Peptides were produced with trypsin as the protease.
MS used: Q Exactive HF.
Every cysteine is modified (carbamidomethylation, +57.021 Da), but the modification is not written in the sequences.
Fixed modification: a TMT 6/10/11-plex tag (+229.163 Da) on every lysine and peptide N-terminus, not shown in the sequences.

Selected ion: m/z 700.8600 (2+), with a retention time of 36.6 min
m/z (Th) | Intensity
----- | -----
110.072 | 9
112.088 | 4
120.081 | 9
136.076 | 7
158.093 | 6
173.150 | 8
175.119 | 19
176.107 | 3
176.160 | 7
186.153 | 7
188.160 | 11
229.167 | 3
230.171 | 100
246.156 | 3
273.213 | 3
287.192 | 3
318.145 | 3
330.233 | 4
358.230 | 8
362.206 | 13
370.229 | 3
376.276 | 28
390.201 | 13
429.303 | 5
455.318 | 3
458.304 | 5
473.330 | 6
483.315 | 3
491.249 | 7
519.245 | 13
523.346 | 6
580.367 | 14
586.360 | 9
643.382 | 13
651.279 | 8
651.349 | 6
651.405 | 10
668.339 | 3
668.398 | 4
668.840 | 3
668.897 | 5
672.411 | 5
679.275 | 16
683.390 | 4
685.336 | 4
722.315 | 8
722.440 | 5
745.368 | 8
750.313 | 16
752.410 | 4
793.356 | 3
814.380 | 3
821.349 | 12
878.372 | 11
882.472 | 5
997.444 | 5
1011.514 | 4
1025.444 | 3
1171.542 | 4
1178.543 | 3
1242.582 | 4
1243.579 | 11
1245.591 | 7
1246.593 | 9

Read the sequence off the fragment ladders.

For precursor m/z 700.8600 and charge 2+: neutral mass 1399.705 Da.

The y ions, taken from the C-terminus, build up from water plus a proton (19.018):
y1 376.276: +357.258 = K(+229.16)
y2 523.346: +147.070 = F
y3 580.367: +57.021 = G
y4 651.405: +71.038 = A
y5 722.440: +71.035 = A
y6 882.472: +160.032 = C(+57.02)
y7 1011.514: +129.042 = E
Between the last y ion and the whole peptide (MH+): 389.20 = C(+57.02) with the terminal +229.16

The b-ion series, read from the N-terminus, with a start of 1.007 (one proton):
b1 390.201: +389.194 = C(+57.02) with the terminal +229.16
b2 519.245: +129.044 = E
b3 679.275: +160.030 = C(+57.02)
b4 750.313: +71.038 = A
b5 821.349: +71.036 = A
b6 878.372: +57.023 = G
b7 1025.444: +147.072 = F
Gap between the last b ion and the whole peptide (MH+, less water): 357.26 = K(+229.16)

The peptide CECAAGFK is the match, with a theoretical mass of 1399.699 Da.

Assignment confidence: secure, 99%
Peak labels:
mz,ion
120.081,Imm-F
230.171,whole tag
362.206,a1
376.276,y1
390.201,b1
491.249,a2
519.245,b2
523.346,y2
580.367,y3
651.279,a3
651.405,y4
679.275,b3
722.315,a4
722.440,y5
750.313,b4
793.356,a5
821.349,b5
878.372,b6
882.472,y6
997.444,a7
1011.514,y7
1025.444,b7